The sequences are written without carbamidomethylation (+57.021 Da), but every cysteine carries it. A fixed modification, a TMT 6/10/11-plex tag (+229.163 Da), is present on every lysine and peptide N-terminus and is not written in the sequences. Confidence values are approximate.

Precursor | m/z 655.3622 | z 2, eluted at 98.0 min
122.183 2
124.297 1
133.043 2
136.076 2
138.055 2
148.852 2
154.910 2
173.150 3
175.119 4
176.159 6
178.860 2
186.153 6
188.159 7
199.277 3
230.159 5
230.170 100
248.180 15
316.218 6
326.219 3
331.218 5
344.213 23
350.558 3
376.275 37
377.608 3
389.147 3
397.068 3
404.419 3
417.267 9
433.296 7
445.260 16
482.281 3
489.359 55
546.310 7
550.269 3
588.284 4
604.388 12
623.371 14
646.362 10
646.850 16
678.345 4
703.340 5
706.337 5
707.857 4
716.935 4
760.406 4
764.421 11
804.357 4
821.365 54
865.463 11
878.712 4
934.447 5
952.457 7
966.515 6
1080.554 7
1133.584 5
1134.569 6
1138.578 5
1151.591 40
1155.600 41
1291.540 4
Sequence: NTTCDLK
Estimated probability: 0.99
Other contenders: none close
PTMs: only the fixed ones
Chemical formula: C49[13C]8H98N12[15N]2O18S
Calculated monoisotopic mass: 1308.7113 Da
Cleavages seen: 6 of 6
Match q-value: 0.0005
Observed mass: 1308.710 Da
Order not fixed by the main ion series: none
Matched peaks: imm C(cam) at 133.043, whole tag at 230.170, a1 at 316.218, b1 at 344.213, y1 at 376.275, int. CDL at 389.147, a2 at 417.267, b2 at 445.260, y2 at 489.359, b3 at 546.310, y3 at 604.388, precursor-H2O++ at 646.362, precursor-NH3++ at 646.850, a4 at 678.345, b4 at 706.337, y4 at 764.421, b5 at 821.365, y5 at 865.463, b6 at 934.447, y6 at 966.515

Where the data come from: The sample analysed here came from Homo sapiens. Sample conditions: material: lung tissue; clinical group: never-smoker lung adenocarcinoma without EGFR or ALK alteration; extract: tryptic peptides, high-pH reversed-phase fraction, global proteome; fraction: 12. The peptides come from proteins digested with trypsin. Spectra were recorded on Q Exactive using HCD fragmentation.